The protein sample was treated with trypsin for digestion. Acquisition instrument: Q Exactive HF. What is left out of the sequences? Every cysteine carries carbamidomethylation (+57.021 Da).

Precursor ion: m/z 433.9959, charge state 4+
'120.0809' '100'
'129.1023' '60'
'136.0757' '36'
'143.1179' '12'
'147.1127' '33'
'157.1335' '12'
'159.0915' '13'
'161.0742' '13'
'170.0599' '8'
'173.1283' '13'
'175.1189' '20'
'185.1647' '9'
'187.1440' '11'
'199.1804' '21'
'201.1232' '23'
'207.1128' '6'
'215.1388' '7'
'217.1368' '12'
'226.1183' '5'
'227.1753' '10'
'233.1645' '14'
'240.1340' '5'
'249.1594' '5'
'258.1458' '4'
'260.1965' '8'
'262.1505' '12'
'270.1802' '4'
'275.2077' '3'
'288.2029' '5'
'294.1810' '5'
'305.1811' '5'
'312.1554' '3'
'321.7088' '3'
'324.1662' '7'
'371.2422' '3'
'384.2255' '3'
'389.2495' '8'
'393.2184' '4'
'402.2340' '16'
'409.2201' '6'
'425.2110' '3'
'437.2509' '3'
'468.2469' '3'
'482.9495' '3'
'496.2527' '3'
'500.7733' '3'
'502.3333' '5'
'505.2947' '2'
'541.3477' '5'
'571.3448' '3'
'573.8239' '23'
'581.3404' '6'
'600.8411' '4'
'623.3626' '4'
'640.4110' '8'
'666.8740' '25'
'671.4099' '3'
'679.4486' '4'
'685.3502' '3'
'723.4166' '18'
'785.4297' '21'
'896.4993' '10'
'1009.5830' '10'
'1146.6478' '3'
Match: VGMISVHLYRPFSVK
Confidence: 99%
Precursor error: +2.9 ppm | Neutral mass: 1731.954 Da
Fragment matches: 147.1127 is y1 | 896.4993 is y7 | 1009.5830 is y8 | 505.2947 is y8++ | 1146.6478 is y9 | 573.8239 is y9++ | 623.3626 is y10++ | 666.8740 is y11++ | 723.4166 is y12++ | 129.1023 is a2 | 173.1283 is internal-IS-CO | 201.1232 is internal-IS | 324.1662 is internal-SVH | 437.2509 is internal-ISVH | 120.0809 is imm. F | 136.0757 is imm. Y